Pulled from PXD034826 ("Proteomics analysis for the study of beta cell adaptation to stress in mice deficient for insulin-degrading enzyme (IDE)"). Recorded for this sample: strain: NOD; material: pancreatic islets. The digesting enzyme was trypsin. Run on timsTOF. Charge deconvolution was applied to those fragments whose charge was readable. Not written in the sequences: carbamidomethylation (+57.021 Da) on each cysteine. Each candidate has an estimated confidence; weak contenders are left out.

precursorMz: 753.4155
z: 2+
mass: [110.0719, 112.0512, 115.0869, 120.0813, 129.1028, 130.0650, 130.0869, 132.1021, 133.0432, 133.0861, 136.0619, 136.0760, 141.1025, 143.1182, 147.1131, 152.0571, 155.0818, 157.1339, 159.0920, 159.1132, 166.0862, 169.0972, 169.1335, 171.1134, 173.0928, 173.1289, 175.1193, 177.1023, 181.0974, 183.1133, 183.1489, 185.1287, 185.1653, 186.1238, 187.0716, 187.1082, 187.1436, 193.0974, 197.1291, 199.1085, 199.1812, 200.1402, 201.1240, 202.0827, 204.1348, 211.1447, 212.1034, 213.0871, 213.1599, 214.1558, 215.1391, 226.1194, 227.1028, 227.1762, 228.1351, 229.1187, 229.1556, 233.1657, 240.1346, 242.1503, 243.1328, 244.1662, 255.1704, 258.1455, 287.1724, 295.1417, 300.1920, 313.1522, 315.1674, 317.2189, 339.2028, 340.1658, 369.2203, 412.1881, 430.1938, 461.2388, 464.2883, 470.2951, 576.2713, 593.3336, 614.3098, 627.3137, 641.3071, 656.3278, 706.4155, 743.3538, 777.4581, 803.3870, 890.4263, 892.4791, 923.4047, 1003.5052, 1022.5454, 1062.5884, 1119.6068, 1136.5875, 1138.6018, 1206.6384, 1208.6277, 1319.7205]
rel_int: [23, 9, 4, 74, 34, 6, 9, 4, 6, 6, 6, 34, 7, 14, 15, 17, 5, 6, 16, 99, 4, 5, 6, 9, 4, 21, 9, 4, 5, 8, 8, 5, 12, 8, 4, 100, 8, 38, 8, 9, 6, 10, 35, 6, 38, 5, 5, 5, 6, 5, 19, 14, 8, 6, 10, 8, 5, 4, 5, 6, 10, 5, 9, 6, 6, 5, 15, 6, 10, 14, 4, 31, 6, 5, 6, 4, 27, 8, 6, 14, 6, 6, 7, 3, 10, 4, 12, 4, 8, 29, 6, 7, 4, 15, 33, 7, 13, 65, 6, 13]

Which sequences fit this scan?
SVISGGLDALEFIGK, confident

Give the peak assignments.
147.1131 = y1 | 204.1348 = y2 | 317.2189 = y3 | 464.2883 = y4 | 593.3336 = y5 | 706.4155 = y6 | 777.4581 = y7 | 892.4791 = y8 | 1062.5884 = y10 | 1119.6068 = y11 | 1206.6384 = y12 | 1319.7205 = y13 | 187.1082 = b2 | 300.1920 = b3 | 129.1028 = y1-18 | 130.0869 = y1-17 | 186.1238 = y2-18 | 169.0972 = b2-18 | 159.1132 = a2 | 143.1182 = int(GL-28) | 157.1339 = int(AL-28) | 171.1134 = int(GL) | 173.1289 = int(IS-28) | 183.1133 = int(IS-18) | 185.1287 = int(AL) | 185.1653 = int(VI-28) | 187.0716 = int(DA) | 201.1240 = int(IS) | 202.0827 = int(SGG) | 213.1599 = int(VI) | 215.1391 = int(LE-28) | 228.1351 = int(GGL) | 229.1187 = int(LD) | 240.1346 = int(ISG-18) | 243.1328 = int(LE) | 258.1455 = int(ISG) | 315.1674 = int(ISGG) | 461.2388 = int(ALEF) | 120.0813 = imm(F)